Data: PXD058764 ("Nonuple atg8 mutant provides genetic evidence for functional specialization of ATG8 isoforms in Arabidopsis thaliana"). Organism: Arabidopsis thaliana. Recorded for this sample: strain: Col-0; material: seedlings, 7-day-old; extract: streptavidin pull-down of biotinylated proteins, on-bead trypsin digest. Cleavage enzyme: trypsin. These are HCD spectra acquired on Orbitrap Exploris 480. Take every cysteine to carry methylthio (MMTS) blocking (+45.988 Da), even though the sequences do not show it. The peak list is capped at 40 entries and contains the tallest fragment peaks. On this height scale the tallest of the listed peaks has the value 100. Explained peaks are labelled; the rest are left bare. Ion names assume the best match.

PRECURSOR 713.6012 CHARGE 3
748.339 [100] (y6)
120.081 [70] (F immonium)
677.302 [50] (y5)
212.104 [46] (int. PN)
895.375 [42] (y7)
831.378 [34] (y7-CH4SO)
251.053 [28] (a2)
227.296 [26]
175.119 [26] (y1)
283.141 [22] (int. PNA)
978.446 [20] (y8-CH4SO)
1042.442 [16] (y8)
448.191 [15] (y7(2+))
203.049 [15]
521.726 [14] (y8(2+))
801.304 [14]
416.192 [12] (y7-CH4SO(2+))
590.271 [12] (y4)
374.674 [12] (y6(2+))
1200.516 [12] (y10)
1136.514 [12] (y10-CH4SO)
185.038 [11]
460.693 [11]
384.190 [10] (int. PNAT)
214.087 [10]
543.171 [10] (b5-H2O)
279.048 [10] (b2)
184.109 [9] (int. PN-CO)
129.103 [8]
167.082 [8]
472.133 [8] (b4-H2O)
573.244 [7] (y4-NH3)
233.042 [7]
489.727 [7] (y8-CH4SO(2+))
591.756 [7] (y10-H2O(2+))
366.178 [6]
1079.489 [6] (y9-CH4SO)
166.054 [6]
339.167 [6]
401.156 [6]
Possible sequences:
- ECPNATCGAGTFM(ox)ASH(ox)FDR (40%)